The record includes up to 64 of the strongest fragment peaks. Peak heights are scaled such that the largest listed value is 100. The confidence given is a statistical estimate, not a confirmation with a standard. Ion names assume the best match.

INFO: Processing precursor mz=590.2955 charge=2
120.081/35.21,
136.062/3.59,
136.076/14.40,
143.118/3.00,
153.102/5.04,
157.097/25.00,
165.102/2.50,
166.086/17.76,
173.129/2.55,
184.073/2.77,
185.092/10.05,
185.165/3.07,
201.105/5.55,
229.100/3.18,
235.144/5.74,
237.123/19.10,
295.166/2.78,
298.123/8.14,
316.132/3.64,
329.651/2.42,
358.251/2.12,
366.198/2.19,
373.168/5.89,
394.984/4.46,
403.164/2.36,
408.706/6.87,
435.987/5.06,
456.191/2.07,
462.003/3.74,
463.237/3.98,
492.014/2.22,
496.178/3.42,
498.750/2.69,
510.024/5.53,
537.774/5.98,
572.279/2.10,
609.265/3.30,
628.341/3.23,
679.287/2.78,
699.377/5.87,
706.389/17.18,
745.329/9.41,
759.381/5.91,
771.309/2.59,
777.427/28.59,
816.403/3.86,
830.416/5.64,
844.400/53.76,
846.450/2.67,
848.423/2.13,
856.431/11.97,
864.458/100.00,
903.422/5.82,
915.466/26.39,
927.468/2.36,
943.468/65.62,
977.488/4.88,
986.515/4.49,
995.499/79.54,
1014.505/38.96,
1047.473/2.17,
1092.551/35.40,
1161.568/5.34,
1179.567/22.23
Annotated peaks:
  166.09 y1
  237.12 y2
  706.39 y6
  777.43 y7
  864.46 y8
  995.50 y9
  1092.55 y10
  185.09 b2
  316.13 b3
  403.16 b4
  745.33 b7
  373.17 b7^2
  844.40 b8
  943.47 b9
  1014.51 b10
  846.45 y8-H2O
  977.49 y9-H2O
  537.77 y10-H2O^2
  298.12 b3-H2O
  456.19 b5-H2O
  463.24 b9-H2O^2
  498.75 b10-H2O^2
  157.10 a2
  816.40 a8
  915.47 a9
  986.52 a10
  201.11 internal-PM-CO
  229.10 internal-PM
  120.08 imm. F
Assignment: SPMSADRVVAF - very strong, 99%
Modifications: none
Elemental formula: C51H82N14O16S
Calculated monoisotopic mass: 1178.5754 Da
Error: +0.9 ppm
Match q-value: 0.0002
Precursor neutral mass: 1178.576 Da

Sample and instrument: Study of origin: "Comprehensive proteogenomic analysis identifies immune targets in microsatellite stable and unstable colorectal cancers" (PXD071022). Source organism: Homo sapiens. HLA class I immunopeptidomics of primary colorectal tumours was combined with matched RNA-seq. The aim was to find tumour-associated and aberrantly expressed tumour-specific antigens, and to test whether microsatellite-stable tumours are antigen poor compared with microsatellite-unstable ones. Each tumour gave one immunoprecipitation, injected twice. Sample conditions: material: primary tumor tissue (colon); clinical group: gastrointestinal stromal tumor; extract: HLA class I peptides (W6/32 immunoprecipitation). Take into account that no protease digestion was applied to these peptides. Acquired on Orbitrap Ascend.